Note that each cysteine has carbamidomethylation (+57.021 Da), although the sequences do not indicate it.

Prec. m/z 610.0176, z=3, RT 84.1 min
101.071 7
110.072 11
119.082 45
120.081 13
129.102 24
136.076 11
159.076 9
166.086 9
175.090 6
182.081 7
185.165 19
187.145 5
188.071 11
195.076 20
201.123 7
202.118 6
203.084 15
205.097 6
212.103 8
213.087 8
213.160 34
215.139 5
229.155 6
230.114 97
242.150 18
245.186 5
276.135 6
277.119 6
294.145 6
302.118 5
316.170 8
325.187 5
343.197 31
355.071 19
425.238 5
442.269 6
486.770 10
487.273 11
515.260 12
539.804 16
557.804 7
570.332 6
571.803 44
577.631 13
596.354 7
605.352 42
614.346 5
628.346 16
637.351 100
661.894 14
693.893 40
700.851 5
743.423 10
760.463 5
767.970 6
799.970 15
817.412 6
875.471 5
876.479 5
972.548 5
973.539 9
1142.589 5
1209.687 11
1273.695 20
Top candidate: TQLVLPGM(ox)VERSKGAIL, 0.85
Modifications: oxidation on M8 | Chemical formula: C80H142N22O24S | Calculated mass: 1827.0288 Da | Matched intensity: 48% | Protein match: Very-long-chain 3-oxoacyl-CoA reductase (HSD17B12, Q53GQ0) | Position in protein: 169-185 | Residues the ladder does not order: T1-Q2, P6-A15
Labelled peaks: [(245.186, "y2"), (1273.695, "y12"), (637.351, "y12++"), (693.893, "y13++"), (743.423, "y14++"), (799.970, "y15++"), (230.114, "b2"), (343.197, "b3"), (442.269, "b4"), (605.352, "y12-CH4SO++"), (628.346, "y12-H2O++"), (661.894, "y13-CH4SO++"), (767.970, "y15-CH4SO++"), (212.103, "b2-H2O"), (213.087, "b2-NH3"), (325.187, "b3-H2O"), (425.238, "b4-NH3"), (202.118, "a2"), (242.150, "GAI internal"), (302.118, "PGM(ox) internal"), (101.071, "immonium Q")]

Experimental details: Taxon: Homo sapiens. Sample details: material: prefrontal cortex, sarkosyl-insoluble filament extract; clinical group: FTLD-TDP type C; extract: sarkosyl-insoluble, chymotrypsin digest; fraction: 3. Protein cleavage by chymotrypsin. Spectra were recorded on Q Exactive Plus using HCD fragmentation.